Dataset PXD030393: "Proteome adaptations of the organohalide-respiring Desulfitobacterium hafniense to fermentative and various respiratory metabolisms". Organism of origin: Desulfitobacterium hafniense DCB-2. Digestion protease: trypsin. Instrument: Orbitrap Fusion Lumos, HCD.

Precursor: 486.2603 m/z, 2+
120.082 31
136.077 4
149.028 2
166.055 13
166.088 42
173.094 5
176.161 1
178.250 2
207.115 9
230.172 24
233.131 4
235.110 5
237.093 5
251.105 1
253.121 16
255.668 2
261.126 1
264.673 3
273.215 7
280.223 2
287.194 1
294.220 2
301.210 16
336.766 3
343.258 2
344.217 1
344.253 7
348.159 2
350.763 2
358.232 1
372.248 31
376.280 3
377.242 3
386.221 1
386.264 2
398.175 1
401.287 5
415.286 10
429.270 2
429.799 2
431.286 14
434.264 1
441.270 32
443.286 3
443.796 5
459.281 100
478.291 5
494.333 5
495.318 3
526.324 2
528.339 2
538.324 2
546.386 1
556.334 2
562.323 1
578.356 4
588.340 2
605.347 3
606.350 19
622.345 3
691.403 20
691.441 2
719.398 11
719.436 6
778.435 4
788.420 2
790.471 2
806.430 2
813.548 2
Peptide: (tmt)-AASPYSF 0.98
Chemical formula: C43[13C]4H67N8[15N]O13; Theoretical neutral mass: 970.4963 Da; Mass error: +10.0 ppm; Explained intensity: 72%; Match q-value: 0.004; From protein: 3-hydroxyacyl-CoA dehydrogenase NAD-binding (Dhaf_4532, B8FWN5); Species: Desulfitobacterium hafniense; Precursor neutral mass: 970.506 Da; Cleavage: one end was not made by the enzyme; Order not shown by the fragments: none
Peaks accounted for:
mz,ion
120.08,immonium F
136.08,immonium Y
166.09,y1
230.17,intact tag
233.13,internal-PY-CO
235.11,y2-H2O
251.11,internal-YS
253.12,y2
261.13,internal-PY
273.22,a1
301.21,b1
344.25,a2
348.16,internal-SPY
372.25,b2
398.18,y3-H2O
431.29,a3
441.27,b3-H2O
459.28,b3
528.34,a4
538.32,b4-H2O
556.33,b4
691.40,a5
719.40,b5
778.44,a6
788.42,b6-H2O
806.43,b6